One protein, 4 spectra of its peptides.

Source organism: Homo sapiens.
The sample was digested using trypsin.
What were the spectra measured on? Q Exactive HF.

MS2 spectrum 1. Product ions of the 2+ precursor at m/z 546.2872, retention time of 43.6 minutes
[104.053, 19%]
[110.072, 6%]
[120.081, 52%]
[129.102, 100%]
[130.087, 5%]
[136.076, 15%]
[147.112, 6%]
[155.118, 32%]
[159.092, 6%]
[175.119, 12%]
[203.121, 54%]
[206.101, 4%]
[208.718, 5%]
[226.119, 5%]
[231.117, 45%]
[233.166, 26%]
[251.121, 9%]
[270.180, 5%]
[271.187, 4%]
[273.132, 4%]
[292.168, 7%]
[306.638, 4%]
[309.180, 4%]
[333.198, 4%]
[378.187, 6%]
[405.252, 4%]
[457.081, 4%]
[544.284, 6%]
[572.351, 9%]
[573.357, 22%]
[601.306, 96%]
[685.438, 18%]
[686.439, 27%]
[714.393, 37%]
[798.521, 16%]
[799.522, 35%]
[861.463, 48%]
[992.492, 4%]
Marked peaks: {"y1 +R": 175.119, "y5": 544.284, "y6 +G": 601.306, "y7 +I": 714.393, "y8 +F": 861.463, "y9 +M": 992.492, "b2 +VM": 231.117, "b3 +F": 378.187, "a2": 203.121, "immonium M": 104.053, "immonium F": 120.081}
Suggested sequence: VMFIGGPNTR (99%)
Probably co-isolated: YKLLGGLAVR (2+), giving b2 292.168, b3 405.252, y6 572.351, y7 685.438, y8 798.521

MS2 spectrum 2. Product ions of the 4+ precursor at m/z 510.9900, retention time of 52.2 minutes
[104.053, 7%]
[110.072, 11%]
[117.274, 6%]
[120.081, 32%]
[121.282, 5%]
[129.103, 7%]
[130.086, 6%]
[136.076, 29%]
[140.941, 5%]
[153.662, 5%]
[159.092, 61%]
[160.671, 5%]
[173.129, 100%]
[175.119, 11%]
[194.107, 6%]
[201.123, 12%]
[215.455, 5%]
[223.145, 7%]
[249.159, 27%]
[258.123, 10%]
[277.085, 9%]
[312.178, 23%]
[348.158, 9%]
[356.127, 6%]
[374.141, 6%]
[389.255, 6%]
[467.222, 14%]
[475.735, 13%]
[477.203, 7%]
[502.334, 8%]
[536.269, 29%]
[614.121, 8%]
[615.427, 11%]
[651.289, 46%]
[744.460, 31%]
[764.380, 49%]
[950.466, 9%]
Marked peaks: {"y1 +R": 175.119, "y2 +H": 312.178, "y4 +SH": 536.269, "y5 +D": 651.289, "y6 +L": 764.380, "y7 +W": 950.466, "y7++": 475.735, "b2 +SI": 201.123, "b3 +M[+15.9949]": 348.158, "b4 +E": 477.203, "y7-NH3++": 467.222, "a2": 173.129, "int(AW)": 258.123, "int(M[+15.9949]E)": 277.085, "int(M[+15.9949]EP-H2O)": 356.127, "int(M[+15.9949]EP)": 374.141, "immonium M": 104.053, "immonium H": 110.072, "immonium W": 159.092}
Suggested sequence: SIM[+15.9949]EPMSLDAWLDSHHR (85%)

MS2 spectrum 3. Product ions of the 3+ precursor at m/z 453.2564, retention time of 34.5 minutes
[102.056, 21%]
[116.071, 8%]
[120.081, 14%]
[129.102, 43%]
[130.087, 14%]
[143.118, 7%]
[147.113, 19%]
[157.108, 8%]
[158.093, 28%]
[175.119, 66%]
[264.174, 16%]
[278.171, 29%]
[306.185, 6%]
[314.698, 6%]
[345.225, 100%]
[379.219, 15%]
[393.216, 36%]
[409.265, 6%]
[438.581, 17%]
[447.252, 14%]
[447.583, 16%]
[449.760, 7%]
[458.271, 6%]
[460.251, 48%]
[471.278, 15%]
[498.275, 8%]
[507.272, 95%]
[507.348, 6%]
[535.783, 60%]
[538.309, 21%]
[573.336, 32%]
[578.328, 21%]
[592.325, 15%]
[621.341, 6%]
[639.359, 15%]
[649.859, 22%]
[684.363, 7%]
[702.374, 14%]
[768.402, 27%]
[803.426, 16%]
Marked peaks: {"y1 +R": 175.119, "y3 +GL": 345.225, "y4 +D": 460.251, "y5 +L": 573.336, "y6 +E": 702.374, "y7 +T": 803.426, "b2++ +RR": 157.108, "b4++ +LE": 278.171, "b6++ +TE": 393.216, "b7++ +L": 449.760, "b8++ +D": 507.272, "b9++ +G": 535.783, "b10++ +L": 592.325, "y1-NH3": 158.093, "y6-H2O": 684.363, "b3-NH3": 409.265, "b4-NH3": 538.309, "b5-NH3": 639.359, "b6-NH3": 768.402, "parent-H2O+++": 447.252, "parent-NH3+++": 447.583, "immonium E": 102.056}
Suggested sequence: RRLETELDGLR (99%)

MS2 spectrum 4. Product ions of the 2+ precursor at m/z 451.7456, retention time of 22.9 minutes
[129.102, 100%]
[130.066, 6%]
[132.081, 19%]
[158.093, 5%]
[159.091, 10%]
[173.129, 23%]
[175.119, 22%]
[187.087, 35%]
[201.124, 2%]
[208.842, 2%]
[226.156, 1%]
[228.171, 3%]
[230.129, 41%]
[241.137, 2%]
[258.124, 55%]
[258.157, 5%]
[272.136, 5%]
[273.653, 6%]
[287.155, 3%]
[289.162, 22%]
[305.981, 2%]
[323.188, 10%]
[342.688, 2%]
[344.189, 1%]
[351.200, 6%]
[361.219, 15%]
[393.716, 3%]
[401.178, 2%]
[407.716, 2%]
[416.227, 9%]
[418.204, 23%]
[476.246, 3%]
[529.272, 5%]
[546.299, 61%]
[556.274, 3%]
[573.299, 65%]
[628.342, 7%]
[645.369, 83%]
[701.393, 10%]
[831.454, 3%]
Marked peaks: {"y1 +R": 175.119, "y2 +N": 289.162, "y3 +E": 418.204, "y4 +K": 546.299, "y4++": 273.653, "y5 +V": 645.369, "y5++": 323.188, "y6 +W": 831.454, "y6++": 416.227, "b2 +AW": 258.124, "y1-NH3": 158.093, "y2-NH3": 272.136, "y3-NH3": 401.178, "y4-NH3": 529.272, "y5-NH3": 628.342, "y6-NH3++": 407.716, "a2": 230.129, "int(VK)": 228.171, "immonium W": 159.091}
Suggested sequence: AWVKENR (99%)

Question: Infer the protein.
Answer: 3-hydroxyanthranilate 3,4-dioxygenase (HAAO, P46952).

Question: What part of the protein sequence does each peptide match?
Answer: AWVKENR (9-15), VMFIGGPNTR (34-43), RRLETELDGLR (107-117), SIMEPMSLDAWLDSHHR (176-192).

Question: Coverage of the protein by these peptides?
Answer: The sequence coverage is 45 of 286 residues, equal to 16%.